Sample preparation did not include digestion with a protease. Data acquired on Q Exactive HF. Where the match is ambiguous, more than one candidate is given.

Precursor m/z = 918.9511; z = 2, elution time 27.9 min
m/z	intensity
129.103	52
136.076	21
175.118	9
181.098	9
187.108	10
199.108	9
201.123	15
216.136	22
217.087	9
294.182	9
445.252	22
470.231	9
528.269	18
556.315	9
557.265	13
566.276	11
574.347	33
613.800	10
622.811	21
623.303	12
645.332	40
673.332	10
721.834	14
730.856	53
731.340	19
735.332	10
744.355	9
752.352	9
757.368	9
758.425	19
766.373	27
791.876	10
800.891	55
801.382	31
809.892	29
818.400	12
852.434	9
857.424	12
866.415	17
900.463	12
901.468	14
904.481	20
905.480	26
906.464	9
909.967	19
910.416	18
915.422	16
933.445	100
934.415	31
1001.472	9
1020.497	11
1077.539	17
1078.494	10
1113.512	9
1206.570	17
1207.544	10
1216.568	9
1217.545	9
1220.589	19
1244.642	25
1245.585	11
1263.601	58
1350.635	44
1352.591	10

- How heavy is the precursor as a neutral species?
  Mass (neutral) 1835.888 Da, computed as (m/z − 1.00728) × 2.

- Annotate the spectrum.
  818.40 = b(6), 933.45 = b(7) +D, 566.28 = b(9) 2+ +PT, 1244.64 = b(10) +I, 622.81 = b(10) 2+, 673.33 = b(11) 2+ +T, 730.86 = b(12) 2+ +D, 766.37 = b(13) 2+ +A, 809.89 = b(14) 2+ +S, 866.42 = b(15) 2+ +L, 201.12 = y(2)-H2O, 1001.47 = y(10)-H2O, 801.38 = b(6)-NH3, 915.42 = b(7)-H2O, 1113.51 = b(9)-H2O, 557.27 = b(9)-H2O 2+, 613.80 = b(10)-H2O 2+, 757.37 = b(13)-H2O 2+, 800.89 = b(14)-H2O 2+, 857.42 = b(15)-H2O 2+, 528.27 = PTITD internal

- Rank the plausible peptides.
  {"ERQKEFDPTITDASLS": 0.99}

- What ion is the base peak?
  You are looking at b(7) at m/z 933.445, which corresponds to the first 7 residues (ERQKEFD), charge 1+.

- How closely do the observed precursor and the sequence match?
  The calculated m/z comes out at 918.9523, for an error of -1.3 ppm.

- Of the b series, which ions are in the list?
  b6, b7, b9, b10, b11, b12, b13, b14 and b15.